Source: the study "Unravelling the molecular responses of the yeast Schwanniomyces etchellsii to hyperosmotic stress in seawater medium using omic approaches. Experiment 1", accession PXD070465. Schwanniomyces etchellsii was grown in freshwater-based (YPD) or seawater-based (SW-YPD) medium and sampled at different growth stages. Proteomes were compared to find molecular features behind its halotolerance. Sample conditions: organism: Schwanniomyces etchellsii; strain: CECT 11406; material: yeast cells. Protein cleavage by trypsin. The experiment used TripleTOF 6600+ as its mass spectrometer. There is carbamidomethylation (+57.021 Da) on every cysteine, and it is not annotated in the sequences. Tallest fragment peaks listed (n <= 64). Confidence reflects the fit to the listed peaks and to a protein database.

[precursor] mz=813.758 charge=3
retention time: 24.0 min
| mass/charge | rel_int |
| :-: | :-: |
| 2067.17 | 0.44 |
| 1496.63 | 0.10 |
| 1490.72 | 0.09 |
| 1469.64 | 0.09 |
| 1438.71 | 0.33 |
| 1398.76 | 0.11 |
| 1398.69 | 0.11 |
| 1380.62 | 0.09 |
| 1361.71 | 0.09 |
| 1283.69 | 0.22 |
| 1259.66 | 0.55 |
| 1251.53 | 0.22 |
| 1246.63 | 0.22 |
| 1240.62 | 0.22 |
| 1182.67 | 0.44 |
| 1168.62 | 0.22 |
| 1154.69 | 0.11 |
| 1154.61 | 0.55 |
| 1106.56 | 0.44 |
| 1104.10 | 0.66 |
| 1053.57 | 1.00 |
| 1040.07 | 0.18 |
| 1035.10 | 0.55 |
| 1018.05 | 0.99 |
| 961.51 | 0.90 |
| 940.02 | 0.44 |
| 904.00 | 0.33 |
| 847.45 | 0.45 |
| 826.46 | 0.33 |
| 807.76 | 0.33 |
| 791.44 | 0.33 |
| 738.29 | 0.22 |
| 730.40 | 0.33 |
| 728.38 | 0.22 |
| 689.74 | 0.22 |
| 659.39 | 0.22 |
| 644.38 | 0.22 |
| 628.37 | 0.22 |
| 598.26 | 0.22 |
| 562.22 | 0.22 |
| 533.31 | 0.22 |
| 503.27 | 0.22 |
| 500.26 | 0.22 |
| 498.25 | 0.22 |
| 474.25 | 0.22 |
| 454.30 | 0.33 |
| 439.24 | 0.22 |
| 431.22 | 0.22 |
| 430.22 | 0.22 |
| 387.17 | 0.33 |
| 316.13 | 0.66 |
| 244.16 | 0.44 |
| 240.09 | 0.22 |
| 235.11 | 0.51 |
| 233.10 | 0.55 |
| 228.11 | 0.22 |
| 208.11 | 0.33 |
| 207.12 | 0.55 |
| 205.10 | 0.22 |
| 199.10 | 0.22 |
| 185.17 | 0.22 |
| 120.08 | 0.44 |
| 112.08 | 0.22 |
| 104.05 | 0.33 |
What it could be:
1. MTTALDLTTCEKLEHLQPIPK (probable, 90%)
Chemical formula: C106H179N27O34S2
Monoisotopic mass: 2438.2549 Da
Matched intensity: 40%
Backbone bonds with an ion: 9 of 20
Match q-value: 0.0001
Observed mass: 2438.252 Da
Residues the ladder does not order: T8-Q17, P18-I19, P20-K21
Identified fragments:
244.16,y2+ +PK
454.30,y4+ +PI
847.45,y14++
904.00,y15++ +L
961.51,y16++ +D
1018.05,y17++ +L
1053.57,y18++ +A
1104.10,y19++ +T
1154.61,y20++ +T
233.10,b2+ +MT
316.13,b3-H2O+
387.17,b4-H2O+
728.38,b7-H2O+
205.10,a2+
807.76,parent-H2O+++
104.05,Imm-M